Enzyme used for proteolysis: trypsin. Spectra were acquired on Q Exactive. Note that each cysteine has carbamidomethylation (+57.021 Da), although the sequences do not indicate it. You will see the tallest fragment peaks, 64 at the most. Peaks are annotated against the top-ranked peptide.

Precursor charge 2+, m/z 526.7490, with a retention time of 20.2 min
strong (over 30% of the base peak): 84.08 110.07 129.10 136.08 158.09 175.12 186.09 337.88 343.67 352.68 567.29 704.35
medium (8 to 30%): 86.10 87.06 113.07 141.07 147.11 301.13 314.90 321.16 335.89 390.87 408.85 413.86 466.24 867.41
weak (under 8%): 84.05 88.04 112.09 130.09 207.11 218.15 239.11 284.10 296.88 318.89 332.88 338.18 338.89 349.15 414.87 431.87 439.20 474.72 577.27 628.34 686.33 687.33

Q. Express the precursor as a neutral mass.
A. By the relation M = (m/z − 1.00728) × 2, M is 1051.483 Da.

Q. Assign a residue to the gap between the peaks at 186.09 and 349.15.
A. A gap of 163.06 fits tyrosine (Y), residue mass 163.06.

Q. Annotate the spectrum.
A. {"y1": 175.12, "y2": 338.18, "y3": 466.24, "y4": 567.29, "y5": 704.35, "y5^2": 352.68, "y6": 867.41, "b2": 186.09, "b3": 349.15, "y5-H2O": 686.33, "y5-NH3": 687.33, "y5-H2O^2": 343.67, "a1": 87.06, "a2": 158.09, "a3": 321.16, "HT internal": 239.11, "YH internal": 301.13, "Imm-Q-NH3": 84.05, "Imm-H": 110.07, "Imm-R-NH3": 112.09, "Imm-Y": 136.08}

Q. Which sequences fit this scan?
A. NAYHTQYR
Reliability: 99%

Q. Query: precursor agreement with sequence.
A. The calculated m/z is 526.7490, so the error is -0.1 ppm.

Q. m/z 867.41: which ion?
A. m/z 867.41, ion y6, the last 6 residues (YHTQYR), charge 1+.